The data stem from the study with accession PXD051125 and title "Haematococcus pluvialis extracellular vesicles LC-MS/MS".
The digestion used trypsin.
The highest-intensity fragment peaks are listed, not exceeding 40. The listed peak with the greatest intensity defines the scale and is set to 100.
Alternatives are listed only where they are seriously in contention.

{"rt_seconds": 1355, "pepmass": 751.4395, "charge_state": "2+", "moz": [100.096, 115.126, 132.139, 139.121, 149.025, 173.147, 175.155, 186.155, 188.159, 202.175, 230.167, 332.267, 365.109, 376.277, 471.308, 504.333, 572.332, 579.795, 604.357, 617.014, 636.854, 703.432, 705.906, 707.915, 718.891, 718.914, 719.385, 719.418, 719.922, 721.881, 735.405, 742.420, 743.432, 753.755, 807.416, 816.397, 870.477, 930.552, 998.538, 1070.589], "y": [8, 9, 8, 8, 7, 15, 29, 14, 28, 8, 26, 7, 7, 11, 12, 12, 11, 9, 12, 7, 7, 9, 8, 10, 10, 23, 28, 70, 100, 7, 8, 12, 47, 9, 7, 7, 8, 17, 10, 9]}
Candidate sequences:
* [TMT6plex]-VQDGGLAQAGK[TMT6plex] (prob. 60%)
Peak annotations:
- 230.167: tag ion
- 376.277: y1
- 504.333: y3
- 572.332: b3
- 703.432: y5
- 870.477: b7
- 930.552: y8
- 998.538: b8